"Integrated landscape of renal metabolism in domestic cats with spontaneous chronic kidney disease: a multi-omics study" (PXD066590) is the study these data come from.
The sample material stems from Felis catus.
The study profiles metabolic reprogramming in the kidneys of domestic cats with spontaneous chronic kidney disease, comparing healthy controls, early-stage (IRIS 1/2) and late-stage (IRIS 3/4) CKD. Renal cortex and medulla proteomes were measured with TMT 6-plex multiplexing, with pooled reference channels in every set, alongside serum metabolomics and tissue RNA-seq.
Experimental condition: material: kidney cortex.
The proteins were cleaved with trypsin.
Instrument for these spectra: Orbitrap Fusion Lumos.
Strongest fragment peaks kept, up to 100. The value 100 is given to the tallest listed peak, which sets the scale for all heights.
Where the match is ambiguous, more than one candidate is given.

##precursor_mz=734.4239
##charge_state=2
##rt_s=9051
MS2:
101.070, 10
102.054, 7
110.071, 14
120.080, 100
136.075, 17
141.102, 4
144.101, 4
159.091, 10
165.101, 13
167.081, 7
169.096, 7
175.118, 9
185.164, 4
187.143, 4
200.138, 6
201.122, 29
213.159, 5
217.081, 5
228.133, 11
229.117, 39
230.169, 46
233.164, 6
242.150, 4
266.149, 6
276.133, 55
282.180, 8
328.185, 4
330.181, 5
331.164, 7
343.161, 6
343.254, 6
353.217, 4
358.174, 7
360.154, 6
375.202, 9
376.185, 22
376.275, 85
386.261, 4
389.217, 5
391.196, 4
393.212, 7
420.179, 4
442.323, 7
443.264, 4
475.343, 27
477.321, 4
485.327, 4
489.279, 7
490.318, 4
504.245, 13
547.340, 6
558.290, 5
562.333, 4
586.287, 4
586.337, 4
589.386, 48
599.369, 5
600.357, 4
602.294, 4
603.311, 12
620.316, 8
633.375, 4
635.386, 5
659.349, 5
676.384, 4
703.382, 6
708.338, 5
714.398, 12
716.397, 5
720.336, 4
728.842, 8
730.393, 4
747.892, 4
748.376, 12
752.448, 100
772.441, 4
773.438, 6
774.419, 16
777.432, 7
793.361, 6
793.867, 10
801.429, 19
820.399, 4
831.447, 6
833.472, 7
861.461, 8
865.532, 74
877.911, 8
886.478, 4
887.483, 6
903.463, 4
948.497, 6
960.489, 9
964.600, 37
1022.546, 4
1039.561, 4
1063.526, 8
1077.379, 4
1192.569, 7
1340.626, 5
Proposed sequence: DLFQVIYNVK[TMT6plex] (confidence 99%)
Modified residues: a TMT 6/10/11-plex tag on K10; Monoisotopic mass: 1466.8336 Da; Precursor mass error: -0.2 ppm; Bonds covered: 8 of 9; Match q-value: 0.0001; Protein match: PID domain-containing protein (DAB2, A0ABI8A4X8); Neutral mass: 1466.833 Da
Fragment assignments:
ion	m/z
Imm-Q	101.070
Imm-F	120.080
Imm-Y	136.075
internal VI-CO	185.164
internal QV-CO	200.138
a2	201.122
internal VI	213.159
internal QV	228.133
b2	229.117
cleaved tag	230.169
internal FQ	276.133
b3-H2O	358.174
internal FQV	375.202
b3	376.185
y1	376.275
internal LFQ	389.217
internal IYN	391.196
y2	475.343
b4	504.245
b5-NH3	586.287
y3	589.386
b5	603.311
b6	716.397
y4	752.448
y5	865.532
y6	964.600